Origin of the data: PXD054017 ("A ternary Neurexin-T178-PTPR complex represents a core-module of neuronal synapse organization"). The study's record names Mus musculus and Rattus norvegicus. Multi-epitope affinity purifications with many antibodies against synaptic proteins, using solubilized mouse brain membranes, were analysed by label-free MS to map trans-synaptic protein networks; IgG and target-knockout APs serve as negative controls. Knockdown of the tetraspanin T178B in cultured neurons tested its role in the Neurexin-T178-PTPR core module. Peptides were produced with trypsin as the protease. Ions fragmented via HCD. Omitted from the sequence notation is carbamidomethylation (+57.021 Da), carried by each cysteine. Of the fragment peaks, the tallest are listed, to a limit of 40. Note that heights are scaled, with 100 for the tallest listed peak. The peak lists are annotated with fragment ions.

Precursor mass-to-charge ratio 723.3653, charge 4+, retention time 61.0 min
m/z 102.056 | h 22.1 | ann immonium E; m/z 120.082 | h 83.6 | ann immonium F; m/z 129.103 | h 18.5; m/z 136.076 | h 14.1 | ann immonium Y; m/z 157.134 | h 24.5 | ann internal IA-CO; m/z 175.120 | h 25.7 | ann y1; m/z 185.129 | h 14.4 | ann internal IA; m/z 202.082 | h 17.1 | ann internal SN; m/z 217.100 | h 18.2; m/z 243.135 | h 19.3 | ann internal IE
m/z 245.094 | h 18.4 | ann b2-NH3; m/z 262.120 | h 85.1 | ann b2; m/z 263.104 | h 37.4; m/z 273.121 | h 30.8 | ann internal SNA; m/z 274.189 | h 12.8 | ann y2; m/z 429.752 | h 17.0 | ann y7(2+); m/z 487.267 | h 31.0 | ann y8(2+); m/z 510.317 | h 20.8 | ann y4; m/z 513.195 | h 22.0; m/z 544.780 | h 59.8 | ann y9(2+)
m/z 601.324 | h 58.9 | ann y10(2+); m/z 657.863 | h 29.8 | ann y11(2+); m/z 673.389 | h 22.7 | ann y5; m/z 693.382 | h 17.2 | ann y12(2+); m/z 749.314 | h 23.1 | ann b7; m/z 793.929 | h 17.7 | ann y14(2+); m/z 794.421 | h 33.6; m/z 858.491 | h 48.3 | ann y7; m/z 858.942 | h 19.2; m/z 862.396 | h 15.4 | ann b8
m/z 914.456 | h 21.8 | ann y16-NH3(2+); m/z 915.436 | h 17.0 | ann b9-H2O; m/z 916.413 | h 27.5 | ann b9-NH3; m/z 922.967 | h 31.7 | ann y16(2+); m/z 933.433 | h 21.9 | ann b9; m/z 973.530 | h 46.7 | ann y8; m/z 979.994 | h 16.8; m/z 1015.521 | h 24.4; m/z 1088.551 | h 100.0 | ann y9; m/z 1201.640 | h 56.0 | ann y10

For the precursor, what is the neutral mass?
A neutral mass of 2889.432 Da follows from (m/z − 1.00728) × 4.

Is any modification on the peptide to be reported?
Yes, the peptide has deamidation on N18.

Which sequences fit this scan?
  FNVGTDDIAIEESNAIIN[+0.9840]DGKYHVVR [high]

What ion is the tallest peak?
What appears at m/z 1088.551 is y9, namely the last 9 residues (NDGKYHVVR), charge 1+.